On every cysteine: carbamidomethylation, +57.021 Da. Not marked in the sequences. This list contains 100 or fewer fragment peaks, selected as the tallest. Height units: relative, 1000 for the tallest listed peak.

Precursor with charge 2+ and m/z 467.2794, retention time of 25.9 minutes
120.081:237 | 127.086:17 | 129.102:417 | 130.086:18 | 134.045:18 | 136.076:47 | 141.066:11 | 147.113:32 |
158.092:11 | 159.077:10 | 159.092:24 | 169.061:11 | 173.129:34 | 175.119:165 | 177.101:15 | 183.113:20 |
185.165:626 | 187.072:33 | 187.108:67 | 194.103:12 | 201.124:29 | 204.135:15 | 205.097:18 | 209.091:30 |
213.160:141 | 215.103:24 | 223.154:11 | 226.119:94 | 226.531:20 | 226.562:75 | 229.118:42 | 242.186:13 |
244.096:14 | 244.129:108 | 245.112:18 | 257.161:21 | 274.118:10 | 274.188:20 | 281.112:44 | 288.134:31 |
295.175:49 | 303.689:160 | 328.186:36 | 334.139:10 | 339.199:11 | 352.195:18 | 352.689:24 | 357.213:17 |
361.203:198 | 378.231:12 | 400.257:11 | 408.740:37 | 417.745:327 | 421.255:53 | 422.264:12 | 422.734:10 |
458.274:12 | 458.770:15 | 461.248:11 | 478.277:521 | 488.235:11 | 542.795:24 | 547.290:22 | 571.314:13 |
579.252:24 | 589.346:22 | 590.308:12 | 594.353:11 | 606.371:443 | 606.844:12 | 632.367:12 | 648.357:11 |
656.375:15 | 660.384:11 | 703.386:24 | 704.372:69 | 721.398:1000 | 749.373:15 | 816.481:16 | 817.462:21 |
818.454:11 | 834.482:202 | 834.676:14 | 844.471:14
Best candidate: VLDKGFVR
Confidence: 99%
Modified residues: none; Formula: C43H72N12O11; Mass error: -0.1 ppm; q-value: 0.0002; Source protein: Flavin-dependent thymidylate synthase (thyX, H9UE68); Location: 23-30; Organism: Fervidobacterium pennivorans; Measured neutral mass: 932.544 Da; Residues whose order the peaks leave open: none
Peaks accounted for: y1 at 175.119 | y2 at 274.188 | y3 at 421.255 | y4 at 478.277 | y5 at 606.371 | y5^2 at 303.689 | y6 at 721.398 | y6^2 at 361.203 | y7 at 834.482 | y7^2 at 417.745 | b2 at 213.160 | b3 at 328.186 | y1-NH3 at 158.092 | y2-NH3 at 257.161 | y4-NH3 at 461.248 | y5-NH3 at 589.346 | y5-NH3^2 at 295.175 | y6-H2O at 703.386 | y6-NH3 at 704.372 | y6-H2O^2 at 352.195 | y6-NH3^2 at 352.689 | y7-NH3 at 817.462 | y7-H2O^2 at 408.740 | a2 at 185.165 | precursor-H2O^2 at 458.274 | precursor-NH3^2 at 458.770 | int(GF-CO) at 177.101 | int(LD-CO) at 201.124 | int(GF) at 205.097 | int(LD) at 229.118 | int(DK) at 244.129 | int(LDK) at 357.213 | immonium F at 120.081

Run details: Sample: Fervidobacterium pennivorans DSM 9078. Sample details: strain: DSM 9078; genome: CP003260. The protease here was trypsin. Mass spectrometer used: Orbitrap Exploris 480.